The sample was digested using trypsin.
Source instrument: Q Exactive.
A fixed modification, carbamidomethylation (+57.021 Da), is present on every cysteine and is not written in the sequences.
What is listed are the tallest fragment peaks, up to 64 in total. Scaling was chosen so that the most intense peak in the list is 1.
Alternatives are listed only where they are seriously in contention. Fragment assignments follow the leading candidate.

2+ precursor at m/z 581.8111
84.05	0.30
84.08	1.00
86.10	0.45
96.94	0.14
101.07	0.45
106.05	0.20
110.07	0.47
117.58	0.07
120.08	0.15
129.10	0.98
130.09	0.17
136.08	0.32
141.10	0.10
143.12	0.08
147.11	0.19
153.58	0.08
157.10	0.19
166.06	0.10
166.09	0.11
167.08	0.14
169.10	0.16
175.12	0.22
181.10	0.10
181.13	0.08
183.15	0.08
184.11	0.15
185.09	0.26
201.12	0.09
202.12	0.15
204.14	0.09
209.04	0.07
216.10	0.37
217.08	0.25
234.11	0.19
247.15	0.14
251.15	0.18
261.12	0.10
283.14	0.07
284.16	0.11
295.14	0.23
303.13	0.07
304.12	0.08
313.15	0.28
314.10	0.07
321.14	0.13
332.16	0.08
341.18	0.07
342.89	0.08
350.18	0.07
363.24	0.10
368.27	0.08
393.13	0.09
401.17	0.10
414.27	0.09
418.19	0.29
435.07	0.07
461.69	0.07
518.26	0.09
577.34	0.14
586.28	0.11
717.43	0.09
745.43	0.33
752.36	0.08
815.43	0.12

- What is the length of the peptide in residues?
  Peptide length = 11 residues.

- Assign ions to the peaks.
  106.05 -> y1, 234.11 -> y2, 321.14 -> y3, 418.19 -> y4, 586.28 -> y6, 414.27 -> b4, 577.34 -> b5, 745.43 -> b7, 216.10 -> y2-18, 217.08 -> y2-17, 303.13 -> y3-18, 304.12 -> y3-17, 401.17 -> y4-17, 717.43 -> a7, 295.14 -> int. PSQ-18, 313.15 -> int. PSQ, 332.16 -> int. YPA, 350.18 -> int. SVY, 84.05 -> immonium Q-17, 84.08 -> immonium K-17, 101.07 -> immonium Q, 136.08 -> immonium Y

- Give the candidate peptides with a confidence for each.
  KVSVYPAPSQS, probability 0.99

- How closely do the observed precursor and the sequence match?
  The mass error is +4.0 ppm, as the calculated m/z is 581.8088.

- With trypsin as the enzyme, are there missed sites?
  1, after K1.